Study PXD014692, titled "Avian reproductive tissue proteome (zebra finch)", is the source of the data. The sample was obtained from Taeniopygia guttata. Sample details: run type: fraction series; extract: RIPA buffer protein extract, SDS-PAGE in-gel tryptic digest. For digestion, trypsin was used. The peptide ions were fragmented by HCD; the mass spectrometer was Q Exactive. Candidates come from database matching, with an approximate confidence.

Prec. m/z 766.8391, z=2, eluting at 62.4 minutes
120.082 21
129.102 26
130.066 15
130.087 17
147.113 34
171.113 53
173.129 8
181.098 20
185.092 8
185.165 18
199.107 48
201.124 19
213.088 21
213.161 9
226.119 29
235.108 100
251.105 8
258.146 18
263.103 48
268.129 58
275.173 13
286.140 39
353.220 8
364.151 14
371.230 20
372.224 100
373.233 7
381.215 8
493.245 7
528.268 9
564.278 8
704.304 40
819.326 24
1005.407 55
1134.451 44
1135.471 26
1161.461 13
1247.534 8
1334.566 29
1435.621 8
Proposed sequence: PTSIEWDGC(cam)DPQK
Match probability: 99%
Mods: carbamidomethylation on C9 | Formula: C65H97N17O24S | Monoisotopic mass: 1531.6613 Da | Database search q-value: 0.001 | Observed mass: 1531.664 Da
What each peak is: y1-18 129.102 | y1-17 130.087 | y1 147.113 | a2 171.113 | internal-SI-28 173.129 | b2-18 181.098 | internal-DP-28 185.092 | b2 199.107 | internal-SI 201.124 | internal-DP 213.088 | internal-PQ 226.119 | a3 258.146 | b3-18 268.129 | y2 275.173 | b3 286.140 | y3 372.224 | b4-18 381.215 | b5 528.268 | y6 704.304 | y7 819.326 | y8 1005.407 | y9 1134.451 | b10 1161.461 | y10 1247.534 | y11 1334.566 | y12 1435.621